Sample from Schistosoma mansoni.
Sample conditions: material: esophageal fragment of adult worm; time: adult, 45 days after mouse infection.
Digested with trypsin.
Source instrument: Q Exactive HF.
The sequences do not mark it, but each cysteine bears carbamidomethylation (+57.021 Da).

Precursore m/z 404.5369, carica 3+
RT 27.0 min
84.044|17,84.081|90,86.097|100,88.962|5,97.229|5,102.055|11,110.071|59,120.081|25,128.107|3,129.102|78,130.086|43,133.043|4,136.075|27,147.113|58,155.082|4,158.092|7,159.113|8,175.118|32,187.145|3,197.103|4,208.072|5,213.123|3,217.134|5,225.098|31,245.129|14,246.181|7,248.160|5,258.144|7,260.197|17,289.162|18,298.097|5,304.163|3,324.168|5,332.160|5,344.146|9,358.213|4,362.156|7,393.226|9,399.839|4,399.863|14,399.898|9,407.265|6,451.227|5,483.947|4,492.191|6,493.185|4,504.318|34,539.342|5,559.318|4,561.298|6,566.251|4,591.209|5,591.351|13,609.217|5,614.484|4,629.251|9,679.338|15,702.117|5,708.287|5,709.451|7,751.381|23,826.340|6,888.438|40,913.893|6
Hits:
#1 VSHHCSPFLK (99%)
PTMs: only the fixed ones; Chemical formula: C54H82N16O14S; Theoretical neutral mass: 1210.5917 Da; Matched intensity: 70%; Backbone bonds with an ion: 7 of 9; Precursor neutral mass: 1210.589 Da
Matched peaks: 84.081 -> imm(K-NH3), 86.097 -> imm(L/I), 110.071 -> imm(H), 120.081 -> imm(F), 129.102 -> y(1)-H2O, 130.086 -> y(1)-NH3, 133.043 -> imm(C(cam)), 147.113 -> y(1), 159.113 -> a(2), 197.103 -> SH-CO internal, 217.134 -> PF-CO internal, 225.098 -> SH internal, 245.129 -> PF internal, 260.197 -> y(2), 298.097 -> HC internal, 324.168 -> b(3), 332.160 -> SPF internal, 344.146 -> SHH-H2O internal, 358.213 -> PFL internal, 362.156 -> SHH internal, 407.265 -> y(3), 492.191 -> CSPF internal, 504.318 -> y(4), 591.351 -> y(5), 708.287 -> b(6), 751.381 -> y(6), 888.438 -> y(7)